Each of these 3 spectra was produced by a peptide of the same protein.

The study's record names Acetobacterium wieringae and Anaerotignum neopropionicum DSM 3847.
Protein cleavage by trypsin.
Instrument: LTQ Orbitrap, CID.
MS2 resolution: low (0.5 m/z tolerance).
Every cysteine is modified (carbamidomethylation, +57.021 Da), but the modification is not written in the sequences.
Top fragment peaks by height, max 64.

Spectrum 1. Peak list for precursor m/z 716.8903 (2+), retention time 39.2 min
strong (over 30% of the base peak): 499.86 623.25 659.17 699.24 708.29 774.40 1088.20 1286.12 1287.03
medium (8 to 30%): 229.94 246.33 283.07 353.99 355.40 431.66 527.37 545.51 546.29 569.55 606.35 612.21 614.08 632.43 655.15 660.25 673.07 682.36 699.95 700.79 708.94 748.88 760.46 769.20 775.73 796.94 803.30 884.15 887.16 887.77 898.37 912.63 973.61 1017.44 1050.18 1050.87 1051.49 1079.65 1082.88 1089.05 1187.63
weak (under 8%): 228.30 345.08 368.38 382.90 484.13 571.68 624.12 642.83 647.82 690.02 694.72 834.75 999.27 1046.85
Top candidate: (-17.03)-QAISYITQEAVVK
Est. probability: 99%
Other possibilities: none in contention
Explained peaks: 659.17 is b(6), 1088.20 is b(10), 774.40 is y(7), 887.16 is y(8), 1050.18 is y(9), 673.07 is y(6), 655.15 is y(6)-H2O, 1017.44 is b(9), 660.25 is b(6) iso1, 1089.05 is b(10) iso1, 345.08 is y(3), 999.27 is b(9)-H2O, 382.90 is b(4)

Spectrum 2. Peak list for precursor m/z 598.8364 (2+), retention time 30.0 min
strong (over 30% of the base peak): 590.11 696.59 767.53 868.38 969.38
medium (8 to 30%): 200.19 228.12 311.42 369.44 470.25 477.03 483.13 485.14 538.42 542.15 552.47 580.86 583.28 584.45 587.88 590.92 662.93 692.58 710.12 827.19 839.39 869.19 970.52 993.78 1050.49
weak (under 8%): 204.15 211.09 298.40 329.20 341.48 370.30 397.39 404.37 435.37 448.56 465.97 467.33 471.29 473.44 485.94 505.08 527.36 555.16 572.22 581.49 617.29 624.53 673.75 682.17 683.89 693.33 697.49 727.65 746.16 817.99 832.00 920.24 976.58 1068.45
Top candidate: NLTTALLEHGK
Est. probability: 99%
Other possibilities: none in contention
Explained peaks: 590.11 is precursor-H2O^2+, 969.38 is y(9), 868.38 is y(8), 767.53 is y(7), 696.59 is y(6), 970.52 is y(9) iso1, 583.28 is y(5), 470.25 is y(4), 542.15 is y(10)^2+, 228.12 is b(2), 485.14 is y(9)^2+, 483.13 is b(5)-H2O, 839.39 is b(8)-NH3, 869.19 is y(8) iso1, 1050.49 is b(10), 200.19 is a(2), 584.45 is y(5) iso1, 329.20 is b(3), 471.29 is y(4) iso1, 204.15 is y(2), 976.58 is b(9)-NH3, 211.09 is b(2)-NH3, 697.49 is y(6) iso1

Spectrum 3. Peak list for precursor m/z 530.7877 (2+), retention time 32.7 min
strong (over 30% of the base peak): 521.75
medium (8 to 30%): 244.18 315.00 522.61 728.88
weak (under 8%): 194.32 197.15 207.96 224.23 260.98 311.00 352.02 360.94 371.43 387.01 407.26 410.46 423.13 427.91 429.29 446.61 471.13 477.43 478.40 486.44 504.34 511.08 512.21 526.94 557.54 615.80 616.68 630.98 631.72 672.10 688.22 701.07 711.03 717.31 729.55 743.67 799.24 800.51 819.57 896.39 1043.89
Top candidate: QLFDEIAPK
Est. probability: 99%
Other possibilities: none in contention
Explained peaks: 521.75 is precursor-H2O^2+, 244.18 is y(2), 315.00 is y(3), 819.57 is y(7), 800.51 is b(7)-NH3, 729.55 is b(6)-NH3, 504.34 is b(4), 799.24 is b(7)-H2O, 557.54 is y(5)

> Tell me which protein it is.
Large ribosomal subunit protein bL17 (rplQ, A0A1F2PMC4, Acetobacterium wieringae).

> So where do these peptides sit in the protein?
NLTTALLEHGK (20-30), QAISYITQEAVVK (62-74), QLFDEIAPK (75-83).

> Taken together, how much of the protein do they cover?
The peptides cover 33 of the 113 residues, i.e. 29%.